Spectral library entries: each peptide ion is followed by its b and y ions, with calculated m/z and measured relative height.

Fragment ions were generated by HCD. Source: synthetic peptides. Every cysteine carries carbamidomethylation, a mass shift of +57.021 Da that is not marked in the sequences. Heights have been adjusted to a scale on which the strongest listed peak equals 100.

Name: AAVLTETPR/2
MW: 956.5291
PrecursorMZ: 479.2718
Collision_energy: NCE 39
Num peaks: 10
143.081 33 b2
175.119 12 y1
242.150 30 b3
272.172 16 y2
373.219 28 y3
502.262 22 y4
603.310 100 y5
716.394 76 y6
815.462 19 y7
886.499 1 y8

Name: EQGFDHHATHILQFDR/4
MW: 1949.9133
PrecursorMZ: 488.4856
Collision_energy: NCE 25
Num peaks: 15
175.119 6 y1
258.108 1 b2
339.682 3 y5 2+
413.219 4 y10 3+
437.214 9 y3
458.906 23 y11 3+
497.248 38 y12 3+
546.271 12 y13 3+
550.796 9 y9 2+
565.273 100 y4
565.278 100 y14 3+
619.325 15 y10 2+
678.357 20 y5
745.368 8 y12 2+
791.441 4 y6

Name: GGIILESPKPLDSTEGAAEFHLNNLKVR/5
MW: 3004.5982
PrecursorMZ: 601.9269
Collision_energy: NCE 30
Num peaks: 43
115.050 1 b2
175.119 5 y1
228.134 54 b3
274.187 3 y2
341.218 29 b4
372.230 1 y6 2+
380.893 1 y9 3+
402.282 4 y3
423.907 1 y10 3+
428.772 3 y7 2+
447.586 6 y11 3+
448.266 1 b9 2+
454.302 7 b5
471.265 4 y12 3+
490.272 11 y13 3+
497.301 13 y8 2+
515.366 2 y4
533.286 3 y14 3+
566.969 6 y15 3+
570.835 17 y9 2+
583.345 3 b6
595.980 3 y16 3+
629.409 2 y5
635.357 11 y10 2+
670.377 2 b7
670.875 28 y11 2+
704.367 9 y19 3+
706.394 16 y12 2+
734.905 100 y13 2+
743.452 7 y6
747.066 5 y20 3+
779.417 10 y21 3+
799.426 35 y14 2+
808.427 23 y22 3+
849.950 8 y15 2+
851.442 18 y23 3+
856.536 6 y7
889.136 7 y24 3+
893.466 5 y16 2+
950.979 4 y17 2+
993.595 6 y8
1056.048 10 y19 2+
1140.664 2 y9

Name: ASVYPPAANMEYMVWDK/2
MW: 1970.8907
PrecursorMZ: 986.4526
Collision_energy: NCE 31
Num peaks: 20
147.113 10 y1
159.076 3 b2
258.145 16 b3
262.140 15 y2
421.208 3 b4
448.219 21 y3
518.261 1 b5
547.287 7 y4
678.328 5 y5
727.826 14 y12 2+
776.352 100 y13 2+
841.391 7 y6
857.884 1 y14 2+
970.434 5 y7
1101.474 3 y8
1215.517 4 y9
1286.554 5 y10
1357.592 4 y11
1454.644 17 y12
1551.697 27 y13

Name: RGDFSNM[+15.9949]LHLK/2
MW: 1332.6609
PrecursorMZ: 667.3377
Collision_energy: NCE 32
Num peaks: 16
147.113 14 y1
260.197 32 y2
329.157 24 b3
339.154 2 b6 2+
397.256 25 y3
412.671 23 b7 2+
510.340 3 y4
537.743 100 b9 2+
563.257 4 b5
594.285 33 b10 2+
657.375 3 y5
677.300 11 b6
824.336 26 b7
937.420 54 b8
1005.519 6 y8
1074.479 16 b9

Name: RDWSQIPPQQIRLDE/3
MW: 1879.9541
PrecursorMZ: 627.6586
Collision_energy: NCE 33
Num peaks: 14
148.060 16 y1
451.241 4 y7 2+
458.215 4 b3
499.767 23 y8 2+
532.273 4 y4
545.247 5 b4
548.293 100 y9 2+
673.305 61 b5
773.415 11 y6
786.389 51 b6
867.458 5 b14 2+
901.474 7 y7
998.527 37 y8
1095.579 37 y9

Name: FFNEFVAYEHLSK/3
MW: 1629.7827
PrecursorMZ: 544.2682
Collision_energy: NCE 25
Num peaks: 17
147.113 26 y1
234.145 11 y2
295.144 36 b2
388.701 6 y6 2+
424.219 19 y7 2+
473.753 17 y8 2+
484.288 15 y4
538.230 9 b4
547.287 25 y9 2+
611.809 9 y10 2+
613.330 18 y5
668.830 100 y11 2+
742.364 49 y12 2+
776.394 28 y6
847.431 42 y7
946.499 17 y8
1093.568 13 y9